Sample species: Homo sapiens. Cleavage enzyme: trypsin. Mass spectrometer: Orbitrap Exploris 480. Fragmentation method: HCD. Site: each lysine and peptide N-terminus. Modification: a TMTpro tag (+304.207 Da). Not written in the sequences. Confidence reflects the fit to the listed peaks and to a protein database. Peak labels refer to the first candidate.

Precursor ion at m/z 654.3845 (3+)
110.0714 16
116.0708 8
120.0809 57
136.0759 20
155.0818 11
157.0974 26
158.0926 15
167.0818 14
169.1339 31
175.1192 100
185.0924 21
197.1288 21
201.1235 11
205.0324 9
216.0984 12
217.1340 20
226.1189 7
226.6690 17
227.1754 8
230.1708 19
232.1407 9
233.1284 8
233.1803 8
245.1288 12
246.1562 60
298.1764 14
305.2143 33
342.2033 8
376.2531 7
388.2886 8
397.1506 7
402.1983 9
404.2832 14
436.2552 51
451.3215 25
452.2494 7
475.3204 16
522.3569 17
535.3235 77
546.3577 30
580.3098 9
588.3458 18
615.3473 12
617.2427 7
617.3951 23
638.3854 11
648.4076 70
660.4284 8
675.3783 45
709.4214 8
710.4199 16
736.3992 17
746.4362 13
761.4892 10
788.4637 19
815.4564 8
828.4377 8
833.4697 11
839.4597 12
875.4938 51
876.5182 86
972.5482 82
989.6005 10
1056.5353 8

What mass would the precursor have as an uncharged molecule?
By the relation M = (m/z − 1.00728) × 3, M is 1960.132 Da.

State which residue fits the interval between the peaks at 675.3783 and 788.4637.
The residue mass of leucine or isoleucine (L/I) is 113.0841, which matches the gap of 113.0854.

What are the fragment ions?
175.12  y1
588.35  y5
675.38  y6
788.46  y7
875.49  y8
972.55  y9
436.26  b1
535.32  b2
648.41  b3
761.49  b4
876.52  b5
989.60  b6
158.09  y1-NH3
157.10  PS-CO internal
167.08  PS-H2O internal
185.09  PS internal
201.12  SI internal
216.10  SQ internal
227.18  LL internal
298.18  LPS internal
342.20  LLD internal
402.20  SSQV internal
305.21  intact tag

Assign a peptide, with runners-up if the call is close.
{"MVLLDLPSISSQVVR": "99%"}

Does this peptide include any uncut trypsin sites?
No site was missed.

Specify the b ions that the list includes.
b1, b2, b3, b4, b5 and b6.

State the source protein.
Vacuolar protein sorting-associated protein 53 homolog (VPS53, Q5VIR6), residues 705 to 719.

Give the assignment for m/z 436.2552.
m/z 436.2552: b1, the first residue (M), charge 1+.